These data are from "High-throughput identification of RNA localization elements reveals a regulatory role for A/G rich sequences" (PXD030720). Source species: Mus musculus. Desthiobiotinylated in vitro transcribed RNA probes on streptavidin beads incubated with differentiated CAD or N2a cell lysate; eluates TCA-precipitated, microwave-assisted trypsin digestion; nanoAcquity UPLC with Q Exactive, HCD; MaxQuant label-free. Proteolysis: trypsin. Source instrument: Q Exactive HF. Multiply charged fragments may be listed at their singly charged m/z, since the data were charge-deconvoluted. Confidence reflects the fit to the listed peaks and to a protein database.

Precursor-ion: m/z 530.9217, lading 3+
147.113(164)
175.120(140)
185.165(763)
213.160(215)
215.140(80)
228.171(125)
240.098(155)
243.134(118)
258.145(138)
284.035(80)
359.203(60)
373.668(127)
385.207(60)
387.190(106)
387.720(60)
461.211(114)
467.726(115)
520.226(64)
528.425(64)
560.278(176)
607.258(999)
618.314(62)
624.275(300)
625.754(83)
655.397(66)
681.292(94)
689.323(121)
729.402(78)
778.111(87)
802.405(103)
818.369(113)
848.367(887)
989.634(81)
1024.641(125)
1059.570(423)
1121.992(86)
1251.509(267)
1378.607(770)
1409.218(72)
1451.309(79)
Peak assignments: 147.11 (y1 +K), 520.23 (y4 +DEE), 607.26 (y5 +S), 625.75 (y11^2), 1378.61 (y12 +K), 213.16 (b2 +IV), 385.21 (b7^2), 258.15 (y2-H2O), 387.19 (y3-H2O), 681.29 (y12-NH3^2), 185.17 (a2), 228.17 (VK internal)
What it could be: {"IVKPEDSSQSDEEK": 0.90}
Bond coverage: 6 of 13
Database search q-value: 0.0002
From protein: Scm-like with four MBT domains protein 2 (Sfmbt2, Q5DTW2)
Position in protein: 845-858
Protein's organism: Mus musculus
Order not fixed by the main ion series: I1-V2, P4-S7, S8-Q9, D11-E13